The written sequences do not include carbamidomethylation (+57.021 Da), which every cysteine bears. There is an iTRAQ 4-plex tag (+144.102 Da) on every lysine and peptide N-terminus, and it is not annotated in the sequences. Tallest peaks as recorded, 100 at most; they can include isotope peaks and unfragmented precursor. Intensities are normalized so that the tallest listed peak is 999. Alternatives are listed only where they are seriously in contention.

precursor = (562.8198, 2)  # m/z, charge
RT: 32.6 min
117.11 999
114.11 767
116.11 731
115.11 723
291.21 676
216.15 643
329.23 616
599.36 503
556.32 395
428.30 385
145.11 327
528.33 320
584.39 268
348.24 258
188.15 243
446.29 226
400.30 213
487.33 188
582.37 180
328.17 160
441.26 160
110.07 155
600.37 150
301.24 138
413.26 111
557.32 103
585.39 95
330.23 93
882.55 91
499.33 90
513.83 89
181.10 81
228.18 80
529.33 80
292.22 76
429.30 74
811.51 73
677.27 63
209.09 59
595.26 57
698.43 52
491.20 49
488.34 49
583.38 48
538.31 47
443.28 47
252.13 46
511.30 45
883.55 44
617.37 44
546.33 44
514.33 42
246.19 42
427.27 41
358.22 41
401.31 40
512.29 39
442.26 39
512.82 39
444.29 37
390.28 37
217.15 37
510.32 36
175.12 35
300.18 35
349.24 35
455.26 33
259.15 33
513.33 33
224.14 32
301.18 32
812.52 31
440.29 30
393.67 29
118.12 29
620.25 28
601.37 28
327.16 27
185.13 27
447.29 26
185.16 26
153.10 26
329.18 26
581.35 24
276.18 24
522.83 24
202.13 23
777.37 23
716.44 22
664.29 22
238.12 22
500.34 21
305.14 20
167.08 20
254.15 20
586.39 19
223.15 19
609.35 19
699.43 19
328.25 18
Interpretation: ALVAT(+79.97)PGK
Probability: 0.99
Modified residues: phosphorylation on T5
Monoisotopic mass: 1123.6246 Da
Matched intensity: 70%
Bonds covered: 6 of 7
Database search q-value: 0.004
Protein: Nucleolin (NCL, P19338)
Residues: 117-124
Precursor neutral mass: 1123.625 Da
Residues whose order the peaks leave open: T5-P6
Peaks accounted for:
| m/z | ion |
|---|---|
| 114.11 | reporter ion |
| 115.11 | reporter ion |
| 116.11 | reporter ion |
| 117.11 | reporter ion |
| 118.12 | reporter ion M+1 |
| 145.11 | whole tag |
| 188.15 | a1 |
| 216.15 | b1 |
| 217.15 | b1 M+1 |
| 291.21 | y1 |
| 292.22 | y1 M+1 |
| 300.18 | y5-H3PO4²⁺ |
| 301.24 | a2 |
| 305.14 | y4-NH3²⁺ |
| 329.23 | b2 |
| 330.23 | b2 M+1 |
| 348.24 | y2 |
| 349.24 | y2 M+1 |
| 400.30 | a3 |
| 401.31 | a3 M+1 |
| 427.27 | y3-H2O |
| 428.30 | b3 |
| 429.30 | b3 M+1 |
| 499.33 | b4 |
| 500.34 | b4 M+1 |
| 513.83 | precursor-H3PO4²⁺ |
| 514.33 | precursor-H3PO4²⁺ M+1 |
| 528.33 | y4-H3PO4 |
| 529.33 | y4-H3PO4 M+1 |
| 582.37 | b5-H3PO4 |
| 583.38 | b5-H3PO4 M+1 |
| 599.36 | y5-H3PO4 |
| 600.37 | y5-H3PO4 M+1 |
| 601.37 | y5-H3PO4 M+2 |
| 698.43 | y6-H3PO4 |
| 699.43 | y6-H3PO4 M+1 |
| 811.51 | y7-H3PO4 |
| 812.52 | y7-H3PO4 M+1 |

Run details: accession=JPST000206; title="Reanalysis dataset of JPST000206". The sample analysed here came from Homo sapiens. Quantitative phosphoproteomics comparing a metastatic clone of the colorectal cancer cell line HCT116 with its non-metastatic parent clone. Sample conditions: strain: HCT116; material: cells; extract: IMAC phosphopeptide enrichment; itraq mix: metastatic clone (116, 117) and non-metastatic parent clone (114, 115). Enzymatic digestion was performed using trypsin. MS/MS acquired on LTQ Orbitrap Velos.